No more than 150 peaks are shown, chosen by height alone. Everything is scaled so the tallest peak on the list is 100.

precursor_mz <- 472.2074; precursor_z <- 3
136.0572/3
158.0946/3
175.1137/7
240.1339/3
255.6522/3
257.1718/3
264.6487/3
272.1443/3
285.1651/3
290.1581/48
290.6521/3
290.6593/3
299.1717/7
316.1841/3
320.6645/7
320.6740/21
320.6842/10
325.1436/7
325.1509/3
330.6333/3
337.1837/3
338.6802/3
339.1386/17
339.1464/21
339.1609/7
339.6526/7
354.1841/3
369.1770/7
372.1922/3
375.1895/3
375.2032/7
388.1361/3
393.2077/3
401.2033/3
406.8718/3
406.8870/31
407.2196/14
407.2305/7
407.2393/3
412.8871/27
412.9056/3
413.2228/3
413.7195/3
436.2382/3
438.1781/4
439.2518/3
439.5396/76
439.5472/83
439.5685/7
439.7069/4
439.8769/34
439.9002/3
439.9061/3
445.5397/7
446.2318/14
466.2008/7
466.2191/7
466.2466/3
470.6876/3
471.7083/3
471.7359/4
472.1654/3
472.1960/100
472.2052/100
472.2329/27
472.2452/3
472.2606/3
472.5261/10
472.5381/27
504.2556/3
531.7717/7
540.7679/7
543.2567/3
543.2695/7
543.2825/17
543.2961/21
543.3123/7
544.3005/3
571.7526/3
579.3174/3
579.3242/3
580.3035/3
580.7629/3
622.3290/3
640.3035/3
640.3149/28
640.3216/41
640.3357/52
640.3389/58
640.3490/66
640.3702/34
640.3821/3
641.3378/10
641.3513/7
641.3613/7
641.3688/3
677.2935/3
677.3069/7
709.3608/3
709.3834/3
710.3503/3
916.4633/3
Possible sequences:
1. RGAS[Phospho]RS[Phospho]PPAAER (0.99)
Theoretical neutral mass: 1413.5915 Da
Intensity explained: 29%
Bond coverage: 5 of 11
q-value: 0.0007
Protein's organism: Chlamydomonas reinhardtii
Residues the ladder does not order: R1-A3, S4-S6, A10-R12
Labelled peaks: 158.0946 y(1)-NH3, 240.1339 internal PAA, 255.6522 b(5)-H3PO4++, 257.1718 a(3), 272.1443 y(5)++, 285.1651 b(3), 320.6740 y(6)++, 337.1837 internal PPAA, 339.1464 b(6)-H3PO4++, 354.1841 b(4)-H3PO4, 369.1770 internal PAAE, 375.2032 y(3), 388.1361 b(6)++, 439.5472 parent-H3PO4+++, 446.2318 y(4), 466.2008 parent-H2O+++, 472.2052 parent+++, 543.2825 y(5), 571.7526 b(11)-H3PO4++, 580.7629 y(11)-H3PO4++, 622.3290 y(6)-H2O, 640.3389 y(6), 677.2935 b(6)-H3PO4, 709.3608 y(7)-H3PO4

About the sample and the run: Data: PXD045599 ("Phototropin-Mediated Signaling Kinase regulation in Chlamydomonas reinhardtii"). This sample is of Chlamydomonas reinhardtii origin. Protein cleavage by trypsin. Instrument for these spectra: TripleTOF 5600.